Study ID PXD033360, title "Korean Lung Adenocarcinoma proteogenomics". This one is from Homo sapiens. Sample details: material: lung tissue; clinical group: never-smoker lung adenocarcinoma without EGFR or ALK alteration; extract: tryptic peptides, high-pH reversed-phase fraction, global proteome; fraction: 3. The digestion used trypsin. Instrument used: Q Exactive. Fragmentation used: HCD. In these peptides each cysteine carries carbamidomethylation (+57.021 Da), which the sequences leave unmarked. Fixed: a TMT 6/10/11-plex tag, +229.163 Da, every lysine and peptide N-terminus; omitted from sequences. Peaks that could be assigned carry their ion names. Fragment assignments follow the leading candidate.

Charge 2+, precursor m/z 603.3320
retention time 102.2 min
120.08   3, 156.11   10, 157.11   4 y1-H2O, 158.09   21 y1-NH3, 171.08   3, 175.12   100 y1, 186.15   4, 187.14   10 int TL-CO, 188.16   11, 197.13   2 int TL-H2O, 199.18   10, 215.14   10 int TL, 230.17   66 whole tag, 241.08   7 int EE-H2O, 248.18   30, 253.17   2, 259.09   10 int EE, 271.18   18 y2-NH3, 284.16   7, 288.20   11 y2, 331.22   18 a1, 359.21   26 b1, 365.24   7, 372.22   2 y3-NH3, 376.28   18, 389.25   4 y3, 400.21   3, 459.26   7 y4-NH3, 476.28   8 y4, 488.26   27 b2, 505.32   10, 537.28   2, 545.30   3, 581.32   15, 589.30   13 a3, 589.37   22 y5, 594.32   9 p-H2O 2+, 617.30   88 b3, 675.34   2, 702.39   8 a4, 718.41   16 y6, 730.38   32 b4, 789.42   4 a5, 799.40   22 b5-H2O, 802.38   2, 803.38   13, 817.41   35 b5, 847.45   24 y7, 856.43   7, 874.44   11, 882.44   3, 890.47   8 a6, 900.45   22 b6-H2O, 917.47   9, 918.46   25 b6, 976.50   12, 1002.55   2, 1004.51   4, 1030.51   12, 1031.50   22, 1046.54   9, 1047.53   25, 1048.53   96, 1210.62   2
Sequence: EEEISTLR 99%
Mods: only the fixed ones
Elemental formula: C48[13C]4H89N12[15N]O19
Calculated mass: 1204.6502 Da
Explained intensity: 65%
Bond coverage: 7 of 7
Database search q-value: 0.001
From protein: Keratin, type I cytoskeletal 19 (KRT19, P08727)
Protein positions: 219-226
Taxon: Homo sapiens
Observed mass: 1204.649 Da